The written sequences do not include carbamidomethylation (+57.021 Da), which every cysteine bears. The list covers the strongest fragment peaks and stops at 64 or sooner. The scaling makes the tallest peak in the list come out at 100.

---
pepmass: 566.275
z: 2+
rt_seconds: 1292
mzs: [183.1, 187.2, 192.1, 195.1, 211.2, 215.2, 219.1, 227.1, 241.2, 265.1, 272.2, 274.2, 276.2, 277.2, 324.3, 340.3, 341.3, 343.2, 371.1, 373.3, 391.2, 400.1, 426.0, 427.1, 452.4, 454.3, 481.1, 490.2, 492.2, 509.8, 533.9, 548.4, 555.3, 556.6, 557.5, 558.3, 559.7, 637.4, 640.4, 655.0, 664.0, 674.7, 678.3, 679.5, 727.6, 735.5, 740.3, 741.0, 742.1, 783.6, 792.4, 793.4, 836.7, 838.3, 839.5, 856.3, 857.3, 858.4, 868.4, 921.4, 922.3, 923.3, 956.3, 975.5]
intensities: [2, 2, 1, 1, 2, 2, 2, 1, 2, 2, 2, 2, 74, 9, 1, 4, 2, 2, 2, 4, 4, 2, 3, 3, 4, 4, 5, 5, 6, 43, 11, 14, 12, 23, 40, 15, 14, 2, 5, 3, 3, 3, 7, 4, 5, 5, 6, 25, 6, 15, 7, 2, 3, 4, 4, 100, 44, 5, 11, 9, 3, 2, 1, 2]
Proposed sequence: LPENWTDTR
Reliability: very high
Chemical formula: C49H74N14O17; Explained intensity: 58%; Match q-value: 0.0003; Residues whose order the peaks leave open: T8-R9
Fragment assignments: 276.2 is y2, 391.2 is y3, 492.2 is y4, 678.3 is y5, 792.4 is y6, 921.4 is y7, 509.8 is y8^2+, 211.2 is b2, 340.3 is b3, 454.3 is b4, 640.4 is b5, 856.3 is b7, 838.3 is b7-H2O, 557.5 is parent-H2O^2+, 793.4 is y6 isotope, 857.3 is b7 isotope, 922.3 is y7 isotope

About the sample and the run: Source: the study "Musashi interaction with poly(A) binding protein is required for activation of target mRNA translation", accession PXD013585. Taxonomy: Xenopus laevis. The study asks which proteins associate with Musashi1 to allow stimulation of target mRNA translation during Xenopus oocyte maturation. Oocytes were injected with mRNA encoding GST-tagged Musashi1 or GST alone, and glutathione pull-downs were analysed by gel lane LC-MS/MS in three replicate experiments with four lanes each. The sample: material: oocytes; extract: glutathione pull-down, in-gel tryptic digest. Proteins were cut into peptides with trypsin. MS/MS acquired on LTQ Orbitrap Velos. Expect fragment mass errors of up to 0.5 m/z.